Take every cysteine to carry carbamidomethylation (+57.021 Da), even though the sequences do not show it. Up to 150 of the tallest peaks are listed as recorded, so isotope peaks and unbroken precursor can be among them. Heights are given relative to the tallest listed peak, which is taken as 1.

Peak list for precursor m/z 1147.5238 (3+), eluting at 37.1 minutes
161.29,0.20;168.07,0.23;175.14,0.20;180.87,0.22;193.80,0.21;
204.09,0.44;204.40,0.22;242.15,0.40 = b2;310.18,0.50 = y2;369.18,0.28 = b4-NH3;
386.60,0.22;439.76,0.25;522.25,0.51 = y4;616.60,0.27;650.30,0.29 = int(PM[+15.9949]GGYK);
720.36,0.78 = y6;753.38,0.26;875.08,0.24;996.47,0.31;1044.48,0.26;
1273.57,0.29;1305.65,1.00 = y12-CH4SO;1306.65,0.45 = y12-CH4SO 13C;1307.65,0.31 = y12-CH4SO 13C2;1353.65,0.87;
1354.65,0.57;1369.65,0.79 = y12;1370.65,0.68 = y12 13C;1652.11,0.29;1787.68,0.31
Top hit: IQSGMADCIIAGGAESM[+15.9949]SYIPM[+15.9949]GGYKPTPDYK
Conf.: 20%
Close rivals: IQSGM[+15.9949]ADCIIAGGAESM[+15.9949]SYIPMGGYKPTPDYK (prob. 20%); IQSGM[+15.9949]ADCIIAGGAESMSYIPM[+15.9949]GGYKPTPDYK (prob. 15%); something unlisted (prob. 45%)
The peaks do not settle the modification site.
Observed mass: 3439.550 Da

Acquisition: The biological material was derived from Flavobacterium johnsoniae UW101. Conditions of this sample: strain: UW101; extract: SDS-PAGE gel bands, trypsin digest. enzyme=trypsin. The experiment used Orbitrap Fusion Lumos as its mass spectrometer.